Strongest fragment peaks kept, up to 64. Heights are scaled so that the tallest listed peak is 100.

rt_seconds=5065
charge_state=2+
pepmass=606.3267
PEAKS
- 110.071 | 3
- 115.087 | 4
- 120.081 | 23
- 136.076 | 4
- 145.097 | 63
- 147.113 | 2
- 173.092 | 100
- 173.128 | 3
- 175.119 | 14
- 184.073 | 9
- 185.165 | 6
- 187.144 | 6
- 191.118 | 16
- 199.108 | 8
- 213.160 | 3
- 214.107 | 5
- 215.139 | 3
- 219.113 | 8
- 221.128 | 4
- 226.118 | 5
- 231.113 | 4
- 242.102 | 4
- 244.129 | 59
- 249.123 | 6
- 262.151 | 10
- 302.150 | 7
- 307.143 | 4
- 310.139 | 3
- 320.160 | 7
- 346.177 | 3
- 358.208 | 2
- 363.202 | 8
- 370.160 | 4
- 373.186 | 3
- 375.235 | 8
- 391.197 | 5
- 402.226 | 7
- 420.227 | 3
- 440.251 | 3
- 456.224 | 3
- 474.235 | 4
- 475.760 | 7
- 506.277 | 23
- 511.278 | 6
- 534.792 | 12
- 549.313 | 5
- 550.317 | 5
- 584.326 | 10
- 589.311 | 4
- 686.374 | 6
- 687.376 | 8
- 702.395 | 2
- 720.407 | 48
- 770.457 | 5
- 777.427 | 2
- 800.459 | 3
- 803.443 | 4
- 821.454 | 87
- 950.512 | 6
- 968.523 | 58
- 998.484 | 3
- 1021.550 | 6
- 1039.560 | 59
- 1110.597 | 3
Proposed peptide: TAAFTLTMLSR, probability 99%
Modifications: none; Bond coverage: 9 of 10; Protein match: ATP-dependent RNA helicase DBP5 (A0A0F7SPH0); Protein positions: 206-216; Species: Phaffia rhodozyma; Order not fixed by the main ion series: L6-T7
What each peak is: {"120.081": "imm F", "145.097": "a2", "173.092": "b2", "175.119": "y1", "187.144": "int. TL-CO", "191.118": "int. AF-CO", "215.139": "int. TL", "219.113": "int. AF", "221.128": "int. FT-CO", "226.118": "b3-H2O", "231.113": "int. FT-H2O", "244.129": "b3", "249.123": "int. FT", "262.151": "y2", "302.150": "int. AFT-H2O", "320.160": "int. AFT", "346.177": "int. LTM", "358.208": "y3-NH3", "363.202": "a4", "373.186": "b4-H2O", "375.235": "y3", "391.197": "b4", "402.226": "y7-H2O^2", "474.235": "b5-H2O", "475.760": "y8-H2O^2", "506.277": "y4", "511.278": "y9-H2O^2", "589.311": "y5-H2O", "702.395": "y6-H2O", "720.407": "y6", "803.443": "y7-H2O", "821.454": "y7", "968.523": "y8", "1021.550": "y9-H2O", "1039.560": "y9", "1110.597": "y10"}

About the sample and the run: The sample material stems from Phaffia rhodozyma. Experimental condition: strain: CBS 6938; material: cells; time: 12 h culture; extract: K-ε-GG ubiquitin remnant peptide enrichment. enzyme=trypsin. The instrument was Q Exactive HF-X, and the fragmentation method was HCD.